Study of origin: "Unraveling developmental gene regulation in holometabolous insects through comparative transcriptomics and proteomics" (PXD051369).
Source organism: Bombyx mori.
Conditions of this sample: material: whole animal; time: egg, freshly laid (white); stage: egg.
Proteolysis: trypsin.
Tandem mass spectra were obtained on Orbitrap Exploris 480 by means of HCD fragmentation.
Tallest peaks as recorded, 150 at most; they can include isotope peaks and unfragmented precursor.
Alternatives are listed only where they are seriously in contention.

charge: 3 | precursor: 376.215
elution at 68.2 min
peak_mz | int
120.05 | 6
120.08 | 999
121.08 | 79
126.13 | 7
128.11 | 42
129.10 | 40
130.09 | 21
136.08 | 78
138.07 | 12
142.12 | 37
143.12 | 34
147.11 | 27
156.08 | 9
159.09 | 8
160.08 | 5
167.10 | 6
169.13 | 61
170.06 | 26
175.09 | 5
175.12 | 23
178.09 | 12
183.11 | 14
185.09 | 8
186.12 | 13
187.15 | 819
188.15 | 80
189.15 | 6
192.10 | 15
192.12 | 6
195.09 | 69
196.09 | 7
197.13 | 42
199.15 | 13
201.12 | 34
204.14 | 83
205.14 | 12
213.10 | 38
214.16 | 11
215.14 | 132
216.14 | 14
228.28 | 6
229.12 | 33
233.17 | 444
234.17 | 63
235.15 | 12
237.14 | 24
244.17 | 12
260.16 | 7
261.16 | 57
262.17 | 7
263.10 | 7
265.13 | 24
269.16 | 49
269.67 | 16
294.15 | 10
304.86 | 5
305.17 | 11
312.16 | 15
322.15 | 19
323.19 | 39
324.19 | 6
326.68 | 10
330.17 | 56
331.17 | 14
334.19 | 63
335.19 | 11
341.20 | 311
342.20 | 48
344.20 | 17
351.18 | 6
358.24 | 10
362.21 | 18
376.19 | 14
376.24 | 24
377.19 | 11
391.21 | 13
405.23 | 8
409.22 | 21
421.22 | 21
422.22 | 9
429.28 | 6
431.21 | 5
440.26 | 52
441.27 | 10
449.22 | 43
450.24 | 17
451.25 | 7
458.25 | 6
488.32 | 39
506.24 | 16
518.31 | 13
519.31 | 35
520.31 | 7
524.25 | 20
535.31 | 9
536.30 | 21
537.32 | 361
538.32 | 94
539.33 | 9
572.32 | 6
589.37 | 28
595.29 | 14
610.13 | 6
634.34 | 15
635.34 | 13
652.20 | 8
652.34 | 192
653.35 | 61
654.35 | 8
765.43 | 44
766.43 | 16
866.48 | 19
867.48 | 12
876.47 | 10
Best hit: FITLDPVHGK
Certainty: 99%
Modified residues: none
Formula: C53H83N13O14
Share of listed intensity explained: 83%
Backbone bonds with an ion: 8 of 9
Taxon: Bombyx mori
Observed mass: 1125.623 Da
Order not fixed by the main ion series: F1-I2
Assignments: 120.08 imm. F | 187.15 int IT-CO | 233.17 a2 | 537.32 y5 | 341.20 y3 | 652.34 y6 | 215.14 int IT | 538.32 y5 iso1 | 204.14 y2 | 188.15 int IT-CO iso1 | 121.08 imm. F iso1 | 195.09 int HG | 334.19 int PVH | 234.17 a2 iso1 | 169.13 int PV-CO | 653.35 y6 iso1 | 261.16 b2 | 330.17 int TLD | 440.26 y4 | 269.16 y5++ | 342.20 y3 iso1 | 765.43 y7 | 449.22 int DPVH | 197.13 int PV | 129.10 y1-H2O | 201.12 int LD-CO | 229.12 int LD | 147.11 y1 | 237.14 int VH | 130.09 y1-NH3 | 866.48 y8 | 362.21 b3 | 344.20 b3-H2O | 269.67 y5++ iso1 | 766.43 y7 iso1 | 634.34 y6-H2O | 312.16 int DPV | 216.14 int IT iso1 | 331.17 int TLD iso1 | 391.21 int PVHG | 635.34 y6-H2O iso1 | 186.12 y2-H2O | 205.14 y2 iso1 | 867.48 y8 iso1 | 335.19 int PVH iso1 | 326.68 y6++ | 441.27 y4 iso1 | 539.33 y5 iso2 | 654.35 y6 iso2 | 196.09 int HG iso1 | 262.17 b2 iso1 | 572.32 b5-H2O | 167.10 int HG-CO